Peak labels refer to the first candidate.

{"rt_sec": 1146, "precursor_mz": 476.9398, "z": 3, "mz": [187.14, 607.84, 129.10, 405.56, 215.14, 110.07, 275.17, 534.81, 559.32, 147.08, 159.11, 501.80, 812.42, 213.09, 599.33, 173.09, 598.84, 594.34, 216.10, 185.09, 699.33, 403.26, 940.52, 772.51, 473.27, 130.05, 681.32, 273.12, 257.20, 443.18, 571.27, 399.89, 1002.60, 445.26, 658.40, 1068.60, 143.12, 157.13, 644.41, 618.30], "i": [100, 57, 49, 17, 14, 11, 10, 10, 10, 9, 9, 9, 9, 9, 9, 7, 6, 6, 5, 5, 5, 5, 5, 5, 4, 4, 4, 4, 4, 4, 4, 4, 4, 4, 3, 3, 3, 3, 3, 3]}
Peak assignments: y1 147.08; y2 275.17; y3 403.26; y5 644.41; y6 772.51; y8 1002.60; y8++ 501.80; y9++ 559.32; y10++ 607.84; y10+++ 405.56; b2 215.14; y1-NH3 130.05; y10-H2O++ 598.84; y10-NH3++ 599.33; a2 187.14; internal-PD-CO 185.09; internal-PD 213.09; internal-KK 257.20; internal-PDTE 443.18; internal-PDTEKQ 699.33
Ranking:
1) TLPDTEKQIKKQ, 99%
Calculated monoisotopic mass: 1427.7984 Da | Precursor mass error: -0.6 ppm | Explained intensity: 65% | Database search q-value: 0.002 | Organism: Bos taurus

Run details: Organisms in this study: Escherichia coli and Homo sapiens. Was there a digestion step? No, the peptides were measured without protease treatment. Fragmentation was carried out by HCD, with Orbitrap Exploris 480 as the instrument.